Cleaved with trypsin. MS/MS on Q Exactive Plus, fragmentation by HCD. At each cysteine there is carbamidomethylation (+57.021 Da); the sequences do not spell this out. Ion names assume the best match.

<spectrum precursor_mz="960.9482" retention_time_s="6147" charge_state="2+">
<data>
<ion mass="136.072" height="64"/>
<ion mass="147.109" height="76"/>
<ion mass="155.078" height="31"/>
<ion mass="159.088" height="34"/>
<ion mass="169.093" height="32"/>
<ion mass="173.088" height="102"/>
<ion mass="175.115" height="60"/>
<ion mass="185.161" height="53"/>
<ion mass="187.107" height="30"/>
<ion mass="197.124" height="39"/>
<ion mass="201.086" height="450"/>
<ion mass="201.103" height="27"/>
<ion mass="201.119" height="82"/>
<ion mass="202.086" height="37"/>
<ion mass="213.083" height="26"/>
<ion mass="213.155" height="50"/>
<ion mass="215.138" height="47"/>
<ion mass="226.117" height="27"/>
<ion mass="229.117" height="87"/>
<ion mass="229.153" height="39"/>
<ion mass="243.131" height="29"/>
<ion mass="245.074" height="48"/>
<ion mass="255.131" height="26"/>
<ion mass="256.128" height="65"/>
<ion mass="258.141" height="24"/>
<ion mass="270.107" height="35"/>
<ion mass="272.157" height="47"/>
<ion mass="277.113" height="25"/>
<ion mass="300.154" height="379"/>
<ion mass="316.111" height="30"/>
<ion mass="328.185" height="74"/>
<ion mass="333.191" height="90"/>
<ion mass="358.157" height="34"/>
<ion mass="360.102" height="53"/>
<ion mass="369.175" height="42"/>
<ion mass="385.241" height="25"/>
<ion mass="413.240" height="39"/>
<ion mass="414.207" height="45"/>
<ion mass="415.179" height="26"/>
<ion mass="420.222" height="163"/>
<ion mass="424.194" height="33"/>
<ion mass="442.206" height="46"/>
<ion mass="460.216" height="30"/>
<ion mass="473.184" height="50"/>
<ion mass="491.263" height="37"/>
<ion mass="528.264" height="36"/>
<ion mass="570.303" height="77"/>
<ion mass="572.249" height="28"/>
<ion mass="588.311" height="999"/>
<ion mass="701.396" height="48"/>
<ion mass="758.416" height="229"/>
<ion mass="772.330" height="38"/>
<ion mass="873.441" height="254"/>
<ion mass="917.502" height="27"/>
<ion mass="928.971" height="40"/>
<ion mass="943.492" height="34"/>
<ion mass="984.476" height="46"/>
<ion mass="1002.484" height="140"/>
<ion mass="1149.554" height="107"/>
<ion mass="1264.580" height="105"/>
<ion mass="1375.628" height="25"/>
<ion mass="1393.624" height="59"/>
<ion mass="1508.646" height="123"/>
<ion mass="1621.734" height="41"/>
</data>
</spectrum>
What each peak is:
333.191: y2
420.222: y3
491.263: y4
588.311: y5
701.396: y6
758.416: y7
873.441: y8
1002.484: y9
1149.554: y10
1264.580: y11
1393.624: y12
1508.646: y13
1621.734: y14
201.086: b2
300.154: b3
413.240: b4
528.264: b5
772.330: b7
570.303: y5-H2O
984.476: y9-H2O
272.157: a3
385.241: a4
229.117: int EV
245.074: int N[+0.9840]E
256.128: int PAS
328.185: int VLN[+0.9840]
358.157: int LN[+0.9840]E
360.102: int N[+0.9840]ED
415.179: int EN[+0.9840]GI
442.206: int PASW
473.184: int LN[+0.9840]ED
Possible identities:
* AEVLN[+0.9840]EDFEN[+0.9840]GIPASWK (confidence 0.99)
Formula: C86H125N19O31
Monoisotopic mass: 1919.8789 Da
Precursor mass error: +1.5 ppm
Intensity explained: 75%
Bonds covered: 14 of 16
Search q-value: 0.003
Precursor neutral mass: 1919.882 Da